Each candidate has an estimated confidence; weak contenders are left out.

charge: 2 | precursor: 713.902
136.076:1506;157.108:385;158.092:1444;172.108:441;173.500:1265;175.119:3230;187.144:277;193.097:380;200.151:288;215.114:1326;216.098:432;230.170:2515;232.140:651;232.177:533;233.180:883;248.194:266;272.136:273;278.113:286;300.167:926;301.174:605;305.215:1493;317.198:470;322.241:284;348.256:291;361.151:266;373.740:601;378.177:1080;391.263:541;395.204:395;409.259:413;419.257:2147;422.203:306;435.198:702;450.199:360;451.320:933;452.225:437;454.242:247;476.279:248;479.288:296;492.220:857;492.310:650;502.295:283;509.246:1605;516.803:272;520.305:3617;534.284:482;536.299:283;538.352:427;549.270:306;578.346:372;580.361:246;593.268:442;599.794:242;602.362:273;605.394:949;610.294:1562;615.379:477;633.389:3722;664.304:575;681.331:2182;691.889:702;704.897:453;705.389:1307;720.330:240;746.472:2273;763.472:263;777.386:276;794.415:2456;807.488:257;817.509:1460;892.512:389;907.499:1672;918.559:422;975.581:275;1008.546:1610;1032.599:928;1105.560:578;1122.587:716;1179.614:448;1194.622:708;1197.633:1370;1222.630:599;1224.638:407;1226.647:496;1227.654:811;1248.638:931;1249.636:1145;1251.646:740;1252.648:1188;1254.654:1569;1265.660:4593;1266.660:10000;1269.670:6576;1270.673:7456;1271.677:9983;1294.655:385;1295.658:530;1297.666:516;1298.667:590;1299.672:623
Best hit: [TMTpro]-NTIIATGGYGR, firm
Modifications: a TMTpro tag on the N-terminus; Elemental formula: C56[13C]7H104N16[15N]2O19; Bonds covered: 10 of 10; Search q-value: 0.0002; From protein: Succinate dehydrogenase [ubiquinone] flavoprotein subunit, mitochondrial (Sdha, Q920L2); Position in protein: 243-253; Taxon: Rattus norvegicus; Precursor neutral mass: 1425.789 Da
Ion assignments:
136.076	Y immonium
157.108	y1-H2O
158.092	y1-NH3
175.119	y1
215.114	y2-NH3
216.098	internal-TGG
232.140	y2
278.113	internal-GGY
305.215	whole tag
378.177	y3-NH3
391.263	a1
395.204	y3
419.257	b1
435.198	y4-NH3
452.225	y4
492.220	y5-NH3
492.310	a2
502.295	b2-H2O
509.246	y5
520.305	b2
593.268	y6-NH3
605.394	a3
610.294	y6
615.379	b3-H2O
633.389	b3
664.304	y7-NH3
681.331	y7
704.897	parent-H2O^2+
705.389	parent-NH3^2+
746.472	b4
777.386	y8-NH3
794.415	y8
817.509	b5
907.499	y9
918.559	b6
975.581	b7
1008.546	y10
1032.599	b8

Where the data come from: Sample organism: Rattus norvegicus. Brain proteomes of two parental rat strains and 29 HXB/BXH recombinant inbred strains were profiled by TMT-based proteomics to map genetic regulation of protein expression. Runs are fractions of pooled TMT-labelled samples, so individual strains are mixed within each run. The sample: material: whole brain. The peptides come from proteins digested with trypsin. MS instrument: Orbitrap Fusion | fragmentation: HCD.